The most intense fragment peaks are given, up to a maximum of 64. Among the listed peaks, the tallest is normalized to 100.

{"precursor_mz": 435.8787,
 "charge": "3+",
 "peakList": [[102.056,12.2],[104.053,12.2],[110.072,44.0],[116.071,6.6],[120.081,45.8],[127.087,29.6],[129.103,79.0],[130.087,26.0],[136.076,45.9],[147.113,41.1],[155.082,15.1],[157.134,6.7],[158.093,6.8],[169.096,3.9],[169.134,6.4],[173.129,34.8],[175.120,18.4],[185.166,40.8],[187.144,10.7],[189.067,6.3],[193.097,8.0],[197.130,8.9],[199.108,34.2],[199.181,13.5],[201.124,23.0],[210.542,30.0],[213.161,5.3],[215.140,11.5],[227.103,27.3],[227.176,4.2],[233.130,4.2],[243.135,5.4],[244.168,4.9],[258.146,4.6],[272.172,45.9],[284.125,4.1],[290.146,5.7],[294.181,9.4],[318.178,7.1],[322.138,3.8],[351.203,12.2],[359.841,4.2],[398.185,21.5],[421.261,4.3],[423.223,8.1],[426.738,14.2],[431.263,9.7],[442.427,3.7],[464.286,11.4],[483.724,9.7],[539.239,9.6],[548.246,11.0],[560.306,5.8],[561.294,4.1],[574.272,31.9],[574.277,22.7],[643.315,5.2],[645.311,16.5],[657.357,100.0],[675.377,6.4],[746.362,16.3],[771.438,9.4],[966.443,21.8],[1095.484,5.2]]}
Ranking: {"LPEGYTAHFRD": 0.90}
Formula: C59H84N16O18 | Theoretical neutral mass: 1304.6149 Da | Matched intensity: 27% | Backbone bonds with an ion: 7 of 10 | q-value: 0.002 | Protein's organism: Bacillus subtilis | Observed mass: 1304.614 Da
Labelled peaks:
- 290.146: y2
- 574.272: y4
- 645.311: y5
- 746.362: y6
- 966.443: y8
- 483.724: y8^2
- 1095.484: y9
- 548.246: y9^2
- 398.185: y10^3
- 539.239: y9-H2O^2
- 284.125: internal-PEG
- 322.138: internal-GYT
- 102.056: immonium E
- 110.072: immonium H
- 120.081: immonium F
- 136.076: immonium Y

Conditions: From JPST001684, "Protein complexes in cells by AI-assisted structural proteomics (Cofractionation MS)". Organism(s): Bacillus subtilis subsp. subtilis str. 168. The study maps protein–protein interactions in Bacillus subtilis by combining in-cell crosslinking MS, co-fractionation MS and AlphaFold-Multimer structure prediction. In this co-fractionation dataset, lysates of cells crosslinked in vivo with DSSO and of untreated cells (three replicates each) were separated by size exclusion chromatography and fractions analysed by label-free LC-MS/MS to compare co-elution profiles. Sample conditions: strain: 168. The proteins underwent trypsin digestion. The experiment used Q Exactive as its mass spectrometer.